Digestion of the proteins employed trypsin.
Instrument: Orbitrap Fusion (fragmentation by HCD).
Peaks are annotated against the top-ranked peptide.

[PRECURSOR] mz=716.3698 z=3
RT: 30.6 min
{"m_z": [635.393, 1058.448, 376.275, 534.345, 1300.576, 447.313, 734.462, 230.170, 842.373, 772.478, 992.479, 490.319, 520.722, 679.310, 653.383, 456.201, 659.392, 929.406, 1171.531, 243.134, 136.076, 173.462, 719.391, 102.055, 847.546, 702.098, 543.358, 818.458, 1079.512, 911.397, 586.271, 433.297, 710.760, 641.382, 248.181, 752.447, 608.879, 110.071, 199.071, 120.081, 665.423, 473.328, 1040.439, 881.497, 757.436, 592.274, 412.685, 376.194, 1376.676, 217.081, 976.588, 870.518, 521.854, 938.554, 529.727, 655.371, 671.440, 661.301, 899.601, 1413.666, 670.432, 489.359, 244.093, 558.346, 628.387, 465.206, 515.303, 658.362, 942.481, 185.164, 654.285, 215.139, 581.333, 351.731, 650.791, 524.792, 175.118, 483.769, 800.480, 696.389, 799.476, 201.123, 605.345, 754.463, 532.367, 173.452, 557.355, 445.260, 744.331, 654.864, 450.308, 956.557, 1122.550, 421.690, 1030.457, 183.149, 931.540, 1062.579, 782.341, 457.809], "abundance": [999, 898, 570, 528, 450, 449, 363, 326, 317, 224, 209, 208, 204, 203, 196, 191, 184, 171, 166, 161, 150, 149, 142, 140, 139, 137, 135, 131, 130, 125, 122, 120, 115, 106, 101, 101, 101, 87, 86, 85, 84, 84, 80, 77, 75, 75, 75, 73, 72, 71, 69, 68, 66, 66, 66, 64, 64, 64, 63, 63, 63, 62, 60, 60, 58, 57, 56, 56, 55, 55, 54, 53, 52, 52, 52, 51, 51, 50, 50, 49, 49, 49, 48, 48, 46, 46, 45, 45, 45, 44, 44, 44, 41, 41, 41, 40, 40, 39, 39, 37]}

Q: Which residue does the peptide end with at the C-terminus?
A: The residue is lysine (K).

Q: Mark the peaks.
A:
* 376.275 = y1
* 447.313 = y2
* 534.345 = y3
* 635.393 = y4
* 734.462 = y5
* 847.546 = y6
* 976.588 = y7
* 653.383 = y10(2+)
* 592.274 = b3
* 679.310 = b4
* 842.373 = b5
* 929.406 = b6
* 1058.448 = b7
* 1171.531 = b8
* 1300.576 = b9
* 1413.666 = b10
* 661.301 = b4-18
* 911.397 = b6-18
* 1040.439 = b7-18
* 1030.457 = a7
* 199.071 = SE-18 internal
* 201.123 = VT internal
* 215.139 = EL-28 internal
* 217.081 = SE internal
* 243.134 = EL internal
* 102.055 = imm. E
* 136.076 = imm. Y
* 230.170 = tag ion

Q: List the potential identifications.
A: [+229.1629]-MC[+57.0215]ASYSELELVTSAK[+229.1629] - probable, 90%

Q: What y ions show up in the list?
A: y1, y2, y3, y4, y5, y6, y7 and y10.

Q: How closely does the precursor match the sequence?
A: Compared with the calculated m/z (716.3758), the error amounts to -8.4 ppm.